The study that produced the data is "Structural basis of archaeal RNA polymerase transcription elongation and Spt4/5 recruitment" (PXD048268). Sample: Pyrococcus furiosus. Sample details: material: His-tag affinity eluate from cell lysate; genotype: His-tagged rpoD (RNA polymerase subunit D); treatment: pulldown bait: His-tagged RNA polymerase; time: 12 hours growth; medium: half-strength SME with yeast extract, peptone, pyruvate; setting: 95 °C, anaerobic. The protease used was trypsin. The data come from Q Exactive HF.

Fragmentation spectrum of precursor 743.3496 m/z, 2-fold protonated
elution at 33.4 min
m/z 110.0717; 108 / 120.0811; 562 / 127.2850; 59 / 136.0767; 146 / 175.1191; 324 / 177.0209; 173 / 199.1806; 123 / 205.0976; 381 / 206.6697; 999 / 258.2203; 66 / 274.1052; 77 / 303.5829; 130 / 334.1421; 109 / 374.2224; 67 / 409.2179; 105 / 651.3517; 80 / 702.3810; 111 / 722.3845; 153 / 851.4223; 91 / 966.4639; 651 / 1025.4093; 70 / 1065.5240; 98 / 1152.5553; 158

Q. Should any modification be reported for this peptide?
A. None to report.

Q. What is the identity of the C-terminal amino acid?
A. Arginine (R).

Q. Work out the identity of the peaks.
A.
ion	m/z
y1	175.1191
y3	409.2179
y5	651.3517
y6	722.3845
y7	851.4223
y8	966.4639
y9	1065.5240
y10	1152.5553
b2	205.0976
b3	334.1421
int GES	274.1052
imm. F	120.0811
imm. Y	136.0767

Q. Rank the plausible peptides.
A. FGESVDEAIEYAR
Confidence in the match: high, 99%

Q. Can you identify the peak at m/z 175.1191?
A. The ion y1 accounts for m/z 175.1191: the last residue (R), charge 1+.

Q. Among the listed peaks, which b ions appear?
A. b2 and b3.

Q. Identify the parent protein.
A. Threonine synthase (PF1406, Q8U123), residues 163 to 175.